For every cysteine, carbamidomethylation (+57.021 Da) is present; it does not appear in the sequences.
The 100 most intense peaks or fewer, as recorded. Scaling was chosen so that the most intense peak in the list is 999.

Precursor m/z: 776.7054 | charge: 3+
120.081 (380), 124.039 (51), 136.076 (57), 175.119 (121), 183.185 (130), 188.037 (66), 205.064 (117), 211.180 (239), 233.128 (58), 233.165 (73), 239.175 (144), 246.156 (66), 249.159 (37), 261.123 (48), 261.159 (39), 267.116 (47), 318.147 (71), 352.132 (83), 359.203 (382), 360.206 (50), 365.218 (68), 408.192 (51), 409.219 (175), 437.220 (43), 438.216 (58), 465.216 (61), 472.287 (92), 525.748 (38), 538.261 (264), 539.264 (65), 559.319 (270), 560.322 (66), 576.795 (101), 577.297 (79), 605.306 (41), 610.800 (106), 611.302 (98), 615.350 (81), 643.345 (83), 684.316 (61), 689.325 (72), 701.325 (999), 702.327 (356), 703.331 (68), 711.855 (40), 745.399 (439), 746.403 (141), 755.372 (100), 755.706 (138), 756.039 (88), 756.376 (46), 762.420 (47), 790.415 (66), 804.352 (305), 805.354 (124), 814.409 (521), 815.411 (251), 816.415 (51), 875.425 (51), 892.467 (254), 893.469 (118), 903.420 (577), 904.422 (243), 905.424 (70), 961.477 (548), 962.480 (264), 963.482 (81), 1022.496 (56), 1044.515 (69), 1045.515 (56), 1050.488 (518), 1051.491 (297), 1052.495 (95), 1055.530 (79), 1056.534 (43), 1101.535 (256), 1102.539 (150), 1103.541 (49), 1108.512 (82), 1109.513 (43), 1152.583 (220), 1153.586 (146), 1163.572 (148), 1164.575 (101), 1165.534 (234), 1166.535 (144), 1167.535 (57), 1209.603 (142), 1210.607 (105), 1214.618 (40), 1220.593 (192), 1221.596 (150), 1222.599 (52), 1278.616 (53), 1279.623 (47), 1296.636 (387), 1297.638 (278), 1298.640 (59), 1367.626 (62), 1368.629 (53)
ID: [Formyl]-NYAEAKDVFLGMFLYEYAR
Confidence in the match: medium
Lower-ranked matches: NYAEAK[Formyl]DVFLGMFLYEYAR (very low)
Too few site-determining ions to place the modification firmly.
From protein: Albumin (ALB, P02768); Location: 342-360; Organism: Homo sapiens; Precursor neutral mass: 2327.094 Da
Interpreted peaks for the leading candidate: 120.081: imm(F), 136.076: imm(Y), 175.119: y1+, 246.156: y2+, 261.123: y4-NH3++, 409.219: y3+, 538.261: y4+, 539.264: y4+ M+1, 684.316: b12++, 701.325: y5+, 702.327: y5+ M+1, 703.331: y5+ M+2, 814.409: y6+, 815.411: y6+ M+1, 816.415: y6+ M+2, 961.477: y7+, 962.480: y7+ M+1, 963.482: y7+ M+2, 1367.626: b12+, 1368.629: b12+ M+1

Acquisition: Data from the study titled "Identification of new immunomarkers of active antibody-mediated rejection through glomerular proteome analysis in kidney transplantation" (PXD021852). The sample was sourced from Homo sapiens. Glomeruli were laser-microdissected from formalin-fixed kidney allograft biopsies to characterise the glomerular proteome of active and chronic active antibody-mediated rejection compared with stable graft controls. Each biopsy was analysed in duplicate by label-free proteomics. Recorded for this sample: material: laser-microdissected glomeruli from FFPE kidney allograft biopsy. Digestion was done with trypsin. MS used: Orbitrap Fusion Lumos.